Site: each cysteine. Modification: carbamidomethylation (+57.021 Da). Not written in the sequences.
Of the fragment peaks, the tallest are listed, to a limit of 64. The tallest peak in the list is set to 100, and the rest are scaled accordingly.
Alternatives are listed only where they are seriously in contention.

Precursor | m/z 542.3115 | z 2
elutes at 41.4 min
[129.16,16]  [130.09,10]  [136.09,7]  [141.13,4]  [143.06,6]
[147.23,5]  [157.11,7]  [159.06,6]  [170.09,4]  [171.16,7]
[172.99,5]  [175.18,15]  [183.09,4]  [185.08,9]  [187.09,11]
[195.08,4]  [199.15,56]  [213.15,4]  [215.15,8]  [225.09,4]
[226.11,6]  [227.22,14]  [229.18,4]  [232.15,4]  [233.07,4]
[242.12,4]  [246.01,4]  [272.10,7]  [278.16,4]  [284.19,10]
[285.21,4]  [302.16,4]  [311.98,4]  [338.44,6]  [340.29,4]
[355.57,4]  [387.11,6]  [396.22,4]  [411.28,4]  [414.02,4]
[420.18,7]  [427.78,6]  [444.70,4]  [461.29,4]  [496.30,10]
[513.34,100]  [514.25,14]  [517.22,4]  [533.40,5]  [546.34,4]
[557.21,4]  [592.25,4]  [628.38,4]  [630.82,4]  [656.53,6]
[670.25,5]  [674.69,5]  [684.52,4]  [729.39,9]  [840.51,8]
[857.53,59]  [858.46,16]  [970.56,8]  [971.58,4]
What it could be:
#1 ILGATDPQLR (prob. 0.99)
Modified residues: none
Calculated monoisotopic mass: 1082.6084 Da
Precursor mass error: +0.0 ppm
Explained intensity: 56%
Bond coverage: 7 of 9
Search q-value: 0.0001
From protein: N5-carboxyaminoimidazole ribonucleotide mutase (purE, I7G6I4)
Measured neutral mass: 1082.608 Da
Fragment annotation:
mz,ion
157.11,y1-H2O
175.18,y1
199.15,a2
227.22,b2
284.19,b3
496.30,y4-NH3
513.34,y4
514.25,y4 iso1
628.38,y5
729.39,y6
840.51,y8-NH3
857.53,y8
858.46,y8 iso1
970.56,y9
971.58,y9 iso1

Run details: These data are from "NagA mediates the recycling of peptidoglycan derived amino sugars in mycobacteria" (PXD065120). Organism(s): Mycolicibacterium smegmatis. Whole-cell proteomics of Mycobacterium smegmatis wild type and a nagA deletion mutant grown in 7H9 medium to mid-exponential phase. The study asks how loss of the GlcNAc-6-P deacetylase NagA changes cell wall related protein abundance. Recorded for this sample: material: whole cells; medium: Middlebrook 7H9; time: mid-exponential phase (OD600 0.8); genotype: nagA deletion mutant. The digestion used trypsin. Acquisition instrument: Orbitrap Fusion. The fragment scans are low resolution (about ±0.5 m/z).